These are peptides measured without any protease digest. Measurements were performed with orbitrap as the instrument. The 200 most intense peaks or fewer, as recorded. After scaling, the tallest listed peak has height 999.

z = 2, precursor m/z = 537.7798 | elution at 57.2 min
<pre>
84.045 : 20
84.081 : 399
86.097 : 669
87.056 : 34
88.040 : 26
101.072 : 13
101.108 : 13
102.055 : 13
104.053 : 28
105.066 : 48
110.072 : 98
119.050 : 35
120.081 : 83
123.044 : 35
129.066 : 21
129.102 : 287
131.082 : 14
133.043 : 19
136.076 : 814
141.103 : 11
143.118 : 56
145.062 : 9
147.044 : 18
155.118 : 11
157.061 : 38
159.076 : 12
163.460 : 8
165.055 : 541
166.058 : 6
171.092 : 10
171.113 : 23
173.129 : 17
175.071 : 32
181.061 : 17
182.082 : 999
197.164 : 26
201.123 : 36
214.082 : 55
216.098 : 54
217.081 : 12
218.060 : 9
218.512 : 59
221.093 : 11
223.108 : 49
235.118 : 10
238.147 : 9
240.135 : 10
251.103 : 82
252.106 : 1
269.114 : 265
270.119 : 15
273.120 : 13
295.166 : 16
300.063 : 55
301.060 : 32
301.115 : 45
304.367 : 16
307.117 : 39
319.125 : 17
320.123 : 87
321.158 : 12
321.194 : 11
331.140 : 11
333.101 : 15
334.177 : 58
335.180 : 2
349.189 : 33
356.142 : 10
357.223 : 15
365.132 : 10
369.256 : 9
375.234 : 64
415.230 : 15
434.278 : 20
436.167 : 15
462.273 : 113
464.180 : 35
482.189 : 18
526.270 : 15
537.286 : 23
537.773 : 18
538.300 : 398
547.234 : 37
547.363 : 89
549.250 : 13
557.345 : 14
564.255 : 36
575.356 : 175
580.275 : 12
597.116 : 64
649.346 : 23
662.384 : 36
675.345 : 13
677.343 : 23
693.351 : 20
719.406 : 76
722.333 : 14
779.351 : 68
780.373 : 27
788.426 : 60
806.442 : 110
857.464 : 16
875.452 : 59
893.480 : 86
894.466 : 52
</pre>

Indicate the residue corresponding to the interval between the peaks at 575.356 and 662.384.
The spacing comes out at 87.028. That corresponds to serine (S), residue mass 87.032.

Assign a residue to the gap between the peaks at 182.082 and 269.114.
The spacing of 87.032 matches serine (S), whose residue mass is 87.032.

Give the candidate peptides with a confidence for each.
KGYLISGSSY
Conf.: 0.99

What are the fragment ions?
182.082 y1+ | 269.114 y2+ | 356.142 y3+ | 349.189 b3+ | 462.273 b4+ | 575.356 b5+ | 662.384 b6+ | 719.406 b7+ | 806.442 b8+ | 893.480 b9+ | 251.103 y2-H2O+ | 482.189 y5-H2O+ | 557.345 b5-H2O+ | 788.426 b8-H2O+ | 875.452 b9-H2O+ | 101.108 a1+ | 321.194 a3+ | 434.278 a4+ | 547.363 a5+ | 145.062 internal SG | 157.061 internal SS-H2O | 173.129 internal IS-CO | 175.071 internal SS | 201.123 internal IS | 221.093 internal GY | 319.125 internal SGSS | 334.177 internal GYL | 84.081 imm K-NH3 | 86.097 imm L/I | 136.076 imm Y | 252.106 y2-H2O+ M+1 | 270.119 y2+ M+1 | 335.180 internal GYL M+1

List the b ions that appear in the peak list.
b3, b4, b5, b6, b7, b8 and b9.